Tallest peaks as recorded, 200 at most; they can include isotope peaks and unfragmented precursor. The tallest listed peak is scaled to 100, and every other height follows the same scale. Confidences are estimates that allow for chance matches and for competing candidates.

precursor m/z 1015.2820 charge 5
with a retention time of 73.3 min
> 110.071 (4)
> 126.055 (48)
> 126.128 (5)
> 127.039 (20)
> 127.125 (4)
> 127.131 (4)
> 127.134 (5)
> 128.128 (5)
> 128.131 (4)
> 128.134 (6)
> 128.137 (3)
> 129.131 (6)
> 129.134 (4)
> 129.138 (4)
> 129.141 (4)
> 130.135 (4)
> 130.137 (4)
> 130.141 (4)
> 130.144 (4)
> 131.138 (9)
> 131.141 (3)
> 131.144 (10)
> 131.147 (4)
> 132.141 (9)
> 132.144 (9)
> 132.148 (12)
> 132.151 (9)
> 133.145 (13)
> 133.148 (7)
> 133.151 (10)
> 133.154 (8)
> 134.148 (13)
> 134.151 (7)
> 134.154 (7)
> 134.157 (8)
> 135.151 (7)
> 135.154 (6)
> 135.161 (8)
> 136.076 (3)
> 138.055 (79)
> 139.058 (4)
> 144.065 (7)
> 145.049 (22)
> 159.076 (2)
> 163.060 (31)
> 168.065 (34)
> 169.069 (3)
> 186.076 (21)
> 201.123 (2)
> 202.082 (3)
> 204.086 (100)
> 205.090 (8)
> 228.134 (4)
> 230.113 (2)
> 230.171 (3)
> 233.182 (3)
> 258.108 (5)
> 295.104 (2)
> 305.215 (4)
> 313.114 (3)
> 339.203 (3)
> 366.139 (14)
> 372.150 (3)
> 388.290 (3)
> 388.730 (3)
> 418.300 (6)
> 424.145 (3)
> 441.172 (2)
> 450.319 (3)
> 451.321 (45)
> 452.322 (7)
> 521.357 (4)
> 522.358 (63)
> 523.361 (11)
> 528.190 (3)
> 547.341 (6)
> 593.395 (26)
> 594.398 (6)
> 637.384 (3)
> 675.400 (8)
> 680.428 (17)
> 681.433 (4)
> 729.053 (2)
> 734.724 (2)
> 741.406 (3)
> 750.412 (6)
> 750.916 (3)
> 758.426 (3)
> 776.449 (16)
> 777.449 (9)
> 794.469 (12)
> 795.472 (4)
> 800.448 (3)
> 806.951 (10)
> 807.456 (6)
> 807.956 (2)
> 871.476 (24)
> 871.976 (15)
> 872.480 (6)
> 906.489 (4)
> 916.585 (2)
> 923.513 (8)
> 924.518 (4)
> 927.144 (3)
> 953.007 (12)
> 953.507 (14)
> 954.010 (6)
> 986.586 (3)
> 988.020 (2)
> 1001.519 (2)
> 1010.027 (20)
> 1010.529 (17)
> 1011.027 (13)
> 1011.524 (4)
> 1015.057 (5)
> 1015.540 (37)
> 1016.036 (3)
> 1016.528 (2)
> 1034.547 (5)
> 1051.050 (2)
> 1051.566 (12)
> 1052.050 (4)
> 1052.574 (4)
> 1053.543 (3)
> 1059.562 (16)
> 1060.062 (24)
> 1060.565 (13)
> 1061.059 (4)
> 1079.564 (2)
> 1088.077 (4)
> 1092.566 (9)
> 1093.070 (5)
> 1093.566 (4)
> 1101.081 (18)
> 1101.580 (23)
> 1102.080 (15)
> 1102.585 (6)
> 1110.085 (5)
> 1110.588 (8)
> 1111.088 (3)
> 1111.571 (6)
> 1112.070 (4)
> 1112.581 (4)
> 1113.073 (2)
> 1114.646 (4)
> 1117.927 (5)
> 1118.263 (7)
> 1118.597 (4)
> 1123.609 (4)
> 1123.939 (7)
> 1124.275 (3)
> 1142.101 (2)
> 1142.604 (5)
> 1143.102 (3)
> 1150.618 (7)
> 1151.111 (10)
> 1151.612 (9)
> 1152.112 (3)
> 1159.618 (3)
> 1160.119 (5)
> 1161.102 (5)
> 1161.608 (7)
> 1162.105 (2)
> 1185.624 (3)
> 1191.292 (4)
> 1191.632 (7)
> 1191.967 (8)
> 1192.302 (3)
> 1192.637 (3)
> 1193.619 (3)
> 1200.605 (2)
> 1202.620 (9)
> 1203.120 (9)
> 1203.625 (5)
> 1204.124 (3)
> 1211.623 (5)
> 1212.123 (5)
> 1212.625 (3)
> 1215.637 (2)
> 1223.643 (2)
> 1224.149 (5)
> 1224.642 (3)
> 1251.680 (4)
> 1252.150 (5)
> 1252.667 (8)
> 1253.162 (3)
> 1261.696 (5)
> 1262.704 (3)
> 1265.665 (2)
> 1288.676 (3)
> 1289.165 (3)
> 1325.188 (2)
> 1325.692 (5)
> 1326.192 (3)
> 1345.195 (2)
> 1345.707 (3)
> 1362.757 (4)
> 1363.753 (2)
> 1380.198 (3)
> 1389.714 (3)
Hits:
1. [TMTpro]-LEQTPLQFTHLEYN[Glycan:HexNAc2Hex8]VTVQENSAAK[TMTpro] picked at isotope +1 - 90%
Modified residues: a TMTpro tag on the N-terminus, an N-glycan of composition HexNAc2Hex8 on N14 and a TMTpro tag on K24
Chemical formula: C202[13C]14H346N36[15N]4O97
Intensity explained: 74%
Cleavages seen: 21 of 23
Protein: Protocadherin Fat 1 (FAT1, Q14517)
Position in protein: 27-50
Organism: Homo sapiens
Fragment matches:
- HexNAc, 204.09
- HexNAc fragment, 138.06
- y2, 522.36
- y1, 451.32
- HexNAc-2H2O, 168.07
- y3, 593.40
- b15^2 M+1, 1060.06
- b12^2, 871.48
- b16-H2O^2 M+1, 1101.58
- HexNAc-H2O, 186.08
- b14^2, 1010.03
- b16-H2O^2, 1101.08
- y4, 680.43
- b14^2 M+1, 1010.53
- b15^2, 1059.56
- b4, 776.45
- b16-H2O^2 M+2, 1102.08
- b12^2 M+1, 871.98
- HexHexNAc, 366.14
- b13^2 M+1, 953.51
- b14^2 M+2, 1011.03
- tag reporter, 134.15
- b15^2 M+2, 1060.57
- tag reporter, 133.15
- y5, 794.47
- b13^2, 953.01
- tag reporter, 132.15
- y7, 1051.57
- y2 M+1, 523.36
- tag reporter, 131.14
- tag reporter, 133.15
- b11^2, 806.95
- tag reporter, 132.14
- tag reporter, 132.14
- tag reporter, 132.15
- tag reporter, 131.14
- b4 M+1, 777.45
- b16^2 M+1, 1110.59
- tag reporter, 133.15
- b3, 675.40
- tag reporter, 134.16
- tag reporter, 135.16
- HexNAc M+1, 205.09
- y6, 923.51
- Y1^3 M+2, 1191.97
- tag reporter, 134.15
- tag reporter, 134.15
- HexNAc fragment, 144.07
- tag reporter, 135.15
- tag reporter, 133.15
- Y0^3 M+1, 1123.94
- y1 M+1, 452.32
- Y1^3 M+1, 1191.63
- b11^2 M+1, 807.46
- b10^2, 750.41
- b12^2 M+2, 872.48
- tag reporter, 135.15
- y3 M+1, 594.40
- tag reporter, 129.13
- b13^2 M+2, 954.01
- b1, 418.30
- tag reporter, 128.13
- b2, 547.34
- b16-H2O^2 M+3, 1102.59
- y7-NH3, 1034.55
- b18^2 M+1, 1224.15
- tag reporter, 127.13
- tag reporter, 126.13
- tag reporter, 128.13
- b17^2 M+1, 1160.12
- b16^2, 1110.09
- int(EQ), 258.11
- HexNAc fragment M+1, 139.06
- tag reporter, 130.14
- b9, 1362.76
- y7 M+1, 1052.57
- tag reporter, 130.14
- tag reporter, 128.13
- tag reporter, 129.14
- y6-NH3, 906.49
- y4 M+1, 681.43
- immonium H, 110.07
- b15^2 M+3, 1061.06
- tag reporter, 130.14
- y5 M+1, 795.47
- tag reporter, 129.13
- Y1^3, 1191.29
- tag reporter, 131.15
- intact tag, 305.22
- b14^2 M+3, 1011.52
- y6 M+1, 924.52
- b7, 1114.65
- y9, 1251.68
- tag reporter, 129.14
- tag reporter, 127.13
- Y0^3, 1123.61
- tag reporter, 127.13
- tag reporter, 130.14
- int(VQ), 228.13
- tag reporter, 131.14
- b16^2 M+2, 1111.09
- immonium Y, 136.08
- Y1^3 M+3, 1192.30
- Y0^3 M+2, 1124.28
- HexNAc-2H2O M+1, 169.07
- int(PLQ), 339.20
- b10-H2O^2, 741.41
- b17^2, 1159.62
- y20-NH3^2, 1288.68
- int(NS), 202.08
- tag reporter, 128.14
- b10^2 M+1, 750.92
- int(QEN), 372.15
- y5-H2O^2, 388.73
- Hex2HexNAc, 528.19
- b6, 986.59
- b20^2 M+1, 1345.71
- b21-NH3^2, 1380.20
- b18^2 M+2, 1224.64
- b11^2 M+2, 807.96
- b20^2, 1345.20
- b14-NH3^2, 1001.52
- b18^2, 1223.64
- int(SA), 159.08
- int(QT), 230.11
- int(VT), 201.12
- b15-NH3^2, 1051.05
- b9 M+1, 1363.75

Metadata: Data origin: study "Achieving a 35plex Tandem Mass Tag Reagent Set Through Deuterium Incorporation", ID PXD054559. The biological source of the sample is Homo sapiens. The sample: material: cells. The digesting enzyme was trypsin. Acquired with HCD fragmentation.